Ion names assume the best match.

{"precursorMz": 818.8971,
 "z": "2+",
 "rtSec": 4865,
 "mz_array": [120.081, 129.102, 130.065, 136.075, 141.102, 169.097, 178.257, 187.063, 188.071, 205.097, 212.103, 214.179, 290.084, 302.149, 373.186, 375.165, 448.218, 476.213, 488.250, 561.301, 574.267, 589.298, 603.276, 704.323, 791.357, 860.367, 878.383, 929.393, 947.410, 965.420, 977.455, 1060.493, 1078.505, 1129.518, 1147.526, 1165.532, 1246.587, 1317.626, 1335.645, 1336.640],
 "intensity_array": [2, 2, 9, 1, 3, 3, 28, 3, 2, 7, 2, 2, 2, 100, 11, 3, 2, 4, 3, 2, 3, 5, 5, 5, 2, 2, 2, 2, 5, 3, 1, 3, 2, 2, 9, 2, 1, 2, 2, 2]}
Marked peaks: y2 (302.149), y3 (373.186), b11-18 (1147.526), y1 (205.097), b5 (589.298), internal PNYID (603.276), b6 (704.323), b9-18 (947.410), b4 (476.213), internal PNY (375.165), internal AP (169.097), b9 (965.420), b10-18 (1060.493), internal PNYI (488.250), internal AP-28 (141.102), b10 (1078.505), b11 (1165.532), b7 (791.357), a4 (448.218), b13 M+1 (1336.640), b13-18 (1317.626), b13 (1335.645), b8 (878.383), internal PN (212.103), a5 (561.301), b12-18 (1246.587), imm Y (136.075)
Top hit: TPNYIDSSSLSVAPW
How sure: near certain
Other contenders: none
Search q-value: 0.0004; From protein: GDNF family receptor alpha-1 (GFRA1, P56159); Protein's organism: Homo sapiens; Precursor neutral mass: 1635.780 Da

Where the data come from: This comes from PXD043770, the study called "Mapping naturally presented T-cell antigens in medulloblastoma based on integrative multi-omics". The sample was sourced from Homo sapiens. The sample: material: brain tumor tissue; clinical group: medulloblastoma; extract: HLA class II immunoprecipitation (Tü39 and L243). Digestion protocol: none (no protease). Mass spectrometer: Orbitrap Fusion Lumos. Fragmentation method: HCD.